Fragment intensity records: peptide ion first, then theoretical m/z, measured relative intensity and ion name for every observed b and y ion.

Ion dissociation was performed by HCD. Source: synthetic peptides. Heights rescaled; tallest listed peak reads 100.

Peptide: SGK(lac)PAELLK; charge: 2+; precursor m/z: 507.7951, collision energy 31
145.061; 6 "b2"
147.113; 16 "y1"
260.197; 5 "y2"
335.710; 4 "y6^2"
345.177; 53 "b3"
373.281; 5 "y3"
435.768; 11 "y7^2"
442.230; 1 "b4"
502.324; 2 "y4"
573.361; 10 "y5"
642.309; 1 "b6"
670.413; 100 "y6"
755.393; 1 "b7"
868.477; 1 "b8"
870.529; 6 "y7"
927.551; 1 "y8"

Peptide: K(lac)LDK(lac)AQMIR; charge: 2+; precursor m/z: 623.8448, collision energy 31
175.119; 55 "y1"
288.203; 11 "y2"
314.207; 20 "b2"
409.731; 1 "y6^2"
419.243; 14 "y3"
429.234; 20 "b3"
480.247; 1 "b7^2"
523.787; 2 "y8^2"
547.302; 23 "y4"
618.339; 45 "y5"
629.350; 2 "b4"
700.388; 2 "b5"
818.455; 17 "y6"
828.446; 3 "b6"
933.482; 100 "y7"
959.487; 1 "b7"
1046.566; 24 "y8"

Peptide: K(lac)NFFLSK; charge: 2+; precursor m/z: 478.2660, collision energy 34
147.113; 50 "y1"
234.145; 100 "y2"
315.166; 50 "b2"
347.229; 43 "y3"
462.235; 45 "b3"
494.297; 30 "y4"
609.303; 6 "b4"
641.366; 42 "y5"
755.409; 40 "y6"

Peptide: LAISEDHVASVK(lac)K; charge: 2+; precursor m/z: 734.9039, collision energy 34
147.113; 100 "y1"
185.128; 60 "b2"
347.229; 71 "y2"
533.329; 14 "y4"
586.301; 31 "y10^2"
604.366; 64 "y5"
642.843; 43 "y11^2"
678.362; 18 "y12^2"
703.435; 30 "y6"
766.373; 22 "b7"
840.494; 25 "y7"
865.441; 37 "b8"
955.521; 23 "y8"
1084.563; 21 "y9"
1122.579; 13 "b11"
1171.595; 55 "y10"
1284.679; 23 "y11"

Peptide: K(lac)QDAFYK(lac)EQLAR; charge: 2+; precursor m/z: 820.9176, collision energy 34
175.119; 18 "y1"
246.156; 8 "y2"
329.182; 26 "b2"
359.240; 9 "y3"
444.209; 31 "b3"
487.299; 16 "y4"
515.246; 9 "b4"
616.341; 18 "y5"
662.314; 1 "b5"
816.457; 32 "y6"
979.521; 62 "y7"
1126.589; 52 "y8"
1197.626; 40 "y9"
1312.653; 100 "y10"
1440.712; 19 "y11"

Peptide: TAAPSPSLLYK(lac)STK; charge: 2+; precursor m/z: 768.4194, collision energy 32
147.113; 42 "y1"
173.092; 100 "b2"
244.129; 32 "b3"
248.160; 4 "y2"
335.193; 9 "y3"
341.182; 7 "b4"
428.214; 10 "b5"
506.290; 58 "y8^2"
525.267; 17 "b6"
535.309; 16 "y4"
554.816; 49 "y9^2"
598.332; 30 "y10^2"
601.327; 1 "b11^2"
612.299; 14 "b7"
646.858; 19 "y11^2"
682.377; 23 "y12^2"
695.367; 1 "b13^2"
698.372; 25 "y5"
717.896; 1 "y13^2"
725.383; 85 "b8"
811.456; 25 "y6"
924.540; 11 "y7"
1011.572; 9 "y8"
1108.625; 69 "y9"
1195.657; 32 "y10"
1292.710; 28 "y11"
1363.747; 1 "y12"
1389.726; 2 "b13"

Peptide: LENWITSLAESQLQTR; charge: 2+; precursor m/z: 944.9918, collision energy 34
175.119; 40 "y1"
243.134; 27 "b2"
276.167; 5 "y2"
357.177; 37 "b3"
404.225; 5 "y3"
517.309; 8 "y4"
543.256; 15 "b4"
732.400; 26 "y6"
861.442; 18 "y7"
932.480; 49 "y8"
1045.564; 20 "y9"
1132.596; 38 "y10"
1233.643; 100 "y11"
1346.727; 38 "y12"
1532.807; 7 "y13"

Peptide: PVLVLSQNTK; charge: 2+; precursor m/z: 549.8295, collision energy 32
147.113; 18 "y1"
197.128; 100 "b2"
248.160; 3 "y2"
310.213; 54 "b3"
362.203; 12 "y3"
395.227; 1 "y7^2"
409.281; 12 "b4"
490.262; 9 "y4"
501.303; 1 "y9^2"
522.365; 4 "b5"
577.294; 28 "y5"
690.378; 43 "y6"
789.446; 37 "y7"
851.499; 1 "b8"
902.531; 74 "y8"
952.546; 1 "b9"
1001.599; 8 "y9"

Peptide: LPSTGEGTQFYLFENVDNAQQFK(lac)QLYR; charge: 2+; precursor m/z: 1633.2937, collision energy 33
175.119; 72 "y1"
211.144; 22 "b2"
298.176; 16 "b3"
338.182; 67 "y2"
451.266; 69 "y3"
579.325; 91 "y4"
585.288; 34 "b6"
743.357; 12 "b8"
779.441; 75 "y5"
871.416; 29 "b9"
926.509; 66 "y6"
1018.484; 21 "b10"
1054.568; 80 "y7"
1181.547; 29 "b11"
1182.627; 56 "y8"
1253.664; 47 "y9"
1367.707; 100 "y10"
1482.734; 80 "y11"
1581.802; 24 "y12"
1695.845; 50 "y13"
1824.887; 43 "y14"
1971.956; 48 "y15"

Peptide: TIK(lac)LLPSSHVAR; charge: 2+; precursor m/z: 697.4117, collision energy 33
175.119; 6 "y1"
215.139; 5 "b2"
246.156; 2 "y2"
345.224; 1 "y3"
377.204; 3 "y7^2"
415.255; 34 "b3"
433.746; 2 "y8^2"
482.283; 2 "y4"
528.339; 10 "b4"
569.315; 2 "y5"
590.346; 5 "y10^2"
641.423; 1 "b5"
656.347; 3 "y6"
753.400; 100 "y7"
866.484; 37 "y8"
979.568; 34 "y9"
1179.684; 20 "y10"

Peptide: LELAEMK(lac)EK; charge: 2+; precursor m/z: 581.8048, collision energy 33
147.113; 14 "y1"
243.134; 96 "b2"
276.155; 10 "y2"
356.218; 11 "b3"
404.199; 1 "y6^2"
427.255; 1 "b4"
444.231; 1 "b7^2"
460.742; 2 "y7^2"
476.271; 29 "y3"
556.298; 1 "b5"
607.312; 35 "y4"
736.355; 41 "y5"
807.392; 81 "y6"
920.476; 100 "y7"
1049.518; 22 "y8"

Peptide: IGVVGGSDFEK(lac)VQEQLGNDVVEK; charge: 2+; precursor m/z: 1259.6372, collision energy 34
147.113; 28 "y1"
171.113; 35 "b2"
270.181; 100 "b3"
276.155; 41 "y2"
369.250; 14 "b4"
375.224; 64 "y3"
474.292; 20 "y4"
589.319; 21 "y5"
685.352; 27 "b8"
703.362; 18 "y6"
760.384; 96 "y7"
873.468; 44 "y8"
1001.526; 28 "y9"
1130.569; 60 "y10"
1161.579; 28 "b11"
1258.627; 73 "y11"
1260.647; 16 "b12"
1357.696; 54 "y12"
1557.812; 29 "y13"
1686.854; 25 "y14"

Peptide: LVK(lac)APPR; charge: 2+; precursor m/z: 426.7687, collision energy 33
175.119; 50 "y1"
213.160; 10 "b2"
272.172; 4 "y2"
320.692; 7 "y5^2"
369.224; 54 "y3"
370.227; 8 "y6^2"
413.276; 8 "b3"
440.262; 67 "y4"
640.378; 100 "y5"
678.419; 2 "b6"
739.446; 15 "y6"